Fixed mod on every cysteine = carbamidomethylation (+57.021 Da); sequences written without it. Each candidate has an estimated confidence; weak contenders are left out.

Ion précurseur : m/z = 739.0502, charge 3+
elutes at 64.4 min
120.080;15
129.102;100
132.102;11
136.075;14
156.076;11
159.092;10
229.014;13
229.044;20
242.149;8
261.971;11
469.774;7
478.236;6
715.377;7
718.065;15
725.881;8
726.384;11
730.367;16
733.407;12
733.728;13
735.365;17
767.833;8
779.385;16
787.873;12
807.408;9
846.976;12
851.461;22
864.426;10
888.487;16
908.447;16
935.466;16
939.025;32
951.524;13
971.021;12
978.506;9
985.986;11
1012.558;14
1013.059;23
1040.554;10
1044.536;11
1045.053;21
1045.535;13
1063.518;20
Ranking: {"KVYWETGAQITSPHDKEIL": "90%"}
PTMs: none | Calculated mass: 2214.1321 Da | Mass error: -1.5 ppm | Matched intensity: 19% | Bond coverage: 7 of 18 | Observed mass: 2214.129 Da | Order not shown by the fragments: K1-T6, I10-S12, P13-E17
Labelled peaks: [(132.102, "y1"), (136.075, "imm Y"), (159.092, "imm W"), (807.408, "b6"), (851.461, "y7"), (864.426, "b7"), (935.466, "b8"), (985.986, "b17++"), (1063.518, "b9")]

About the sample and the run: The material is from Homo sapiens. Sample conditions: material: frontal cortex; clinical group: Alzheimer's disease. Protease: Lys-N. Which instrument and fragmentation? Orbitrap Eclipse and HCD.